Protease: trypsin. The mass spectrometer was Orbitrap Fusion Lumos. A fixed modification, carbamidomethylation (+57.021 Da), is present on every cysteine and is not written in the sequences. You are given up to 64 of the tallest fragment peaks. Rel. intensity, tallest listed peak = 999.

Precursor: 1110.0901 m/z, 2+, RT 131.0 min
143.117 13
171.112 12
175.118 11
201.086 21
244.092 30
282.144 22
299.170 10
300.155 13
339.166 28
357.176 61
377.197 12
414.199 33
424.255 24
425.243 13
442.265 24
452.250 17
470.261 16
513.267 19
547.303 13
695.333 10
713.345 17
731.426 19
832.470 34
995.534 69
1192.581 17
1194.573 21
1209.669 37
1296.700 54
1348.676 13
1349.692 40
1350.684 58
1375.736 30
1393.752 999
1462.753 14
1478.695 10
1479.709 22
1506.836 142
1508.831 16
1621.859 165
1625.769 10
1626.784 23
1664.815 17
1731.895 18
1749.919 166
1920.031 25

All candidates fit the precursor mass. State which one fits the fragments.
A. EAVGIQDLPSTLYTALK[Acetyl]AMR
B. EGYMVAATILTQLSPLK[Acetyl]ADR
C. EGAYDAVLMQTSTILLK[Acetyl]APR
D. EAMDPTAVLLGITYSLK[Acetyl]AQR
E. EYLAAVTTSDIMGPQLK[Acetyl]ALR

A = EAVGIQDLPSTLYTALK[Acetyl]AMR.

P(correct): 90%
Fragment ions: imm(K(ac)) (143.117), int AV (171.112), y1 (175.118), b2 (201.086), int QD (244.092), b3-H2O (282.144), int GIQ (299.170), b3 (300.155), b4-H2O (339.166), b4 (357.176), y3 (377.197), int GIQD (414.199), a5 (442.265), b5-H2O (452.250), b5 (470.261), y4 (547.303), b7-H2O (695.333), b7 (713.345), y6 (731.426), y7 (832.470), y8 (995.534), y10 (1209.669), y11 (1296.700), y12-H2O (1375.736), y12 (1393.752), y13 (1506.836), y14 (1621.859), y15-H2O (1731.895), y15 (1749.919), y17 (1920.031)